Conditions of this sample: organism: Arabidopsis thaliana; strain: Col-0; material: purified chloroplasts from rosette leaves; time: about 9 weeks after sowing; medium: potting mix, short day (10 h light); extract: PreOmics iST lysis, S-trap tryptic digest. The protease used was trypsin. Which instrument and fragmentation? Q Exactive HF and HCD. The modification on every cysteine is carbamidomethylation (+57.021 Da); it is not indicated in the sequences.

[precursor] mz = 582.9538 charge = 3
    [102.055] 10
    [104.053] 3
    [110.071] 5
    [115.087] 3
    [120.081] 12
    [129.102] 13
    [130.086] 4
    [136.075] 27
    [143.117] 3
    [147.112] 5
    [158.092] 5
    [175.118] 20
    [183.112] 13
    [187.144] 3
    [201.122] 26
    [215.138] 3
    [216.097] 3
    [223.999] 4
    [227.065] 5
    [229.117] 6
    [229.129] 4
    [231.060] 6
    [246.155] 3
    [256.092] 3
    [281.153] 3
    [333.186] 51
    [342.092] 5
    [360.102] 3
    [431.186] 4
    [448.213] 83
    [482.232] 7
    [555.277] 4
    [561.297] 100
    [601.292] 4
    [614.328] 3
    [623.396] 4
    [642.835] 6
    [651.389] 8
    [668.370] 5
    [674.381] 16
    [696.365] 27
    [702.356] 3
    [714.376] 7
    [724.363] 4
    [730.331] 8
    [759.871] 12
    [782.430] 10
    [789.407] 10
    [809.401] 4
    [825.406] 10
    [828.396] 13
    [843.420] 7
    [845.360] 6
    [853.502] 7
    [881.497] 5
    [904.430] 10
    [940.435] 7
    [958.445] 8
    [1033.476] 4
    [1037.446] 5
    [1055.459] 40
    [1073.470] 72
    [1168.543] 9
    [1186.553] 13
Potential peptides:
* EVDRTLEDDIIDSAR (99%)
Modifications: none; Monoisotopic mass: 1745.8432 Da; Precursor mass error: -2.1 ppm; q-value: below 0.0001; Residues whose order the peaks leave open: R4-T5
Peak annotations: 175.12 is y1; 246.16 is y2; 333.19 is y3; 448.21 is y4; 561.30 is y5; 281.15 is y5(2+); 674.38 is y6; 789.41 is y7; 904.43 is y8; 1033.48 is y9; 702.36 is y12(2+); 759.87 is y13(2+); 809.40 is y14(2+); 229.12 is b2; 601.29 is b5; 714.38 is b6; 843.42 is b7; 958.45 is b8; 1073.47 is b9; 1186.55 is b10; 158.09 is y1-NH3; 229.13 is y2-NH3; 431.19 is y4-NH3; 216.10 is y4-NH3(2+); 482.23 is b4-H2O; 696.37 is b6-H2O; 825.41 is b7-H2O; 940.44 is b8-H2O; 1055.46 is b9-H2O; 1168.54 is b10-H2O; 102.06 is a1; 201.12 is a2; 187.14 is int. TL-CO; 215.14 is int. TL; 231.06 is int. DD; 342.09 is int. EDD-H2O; 360.10 is int. EDD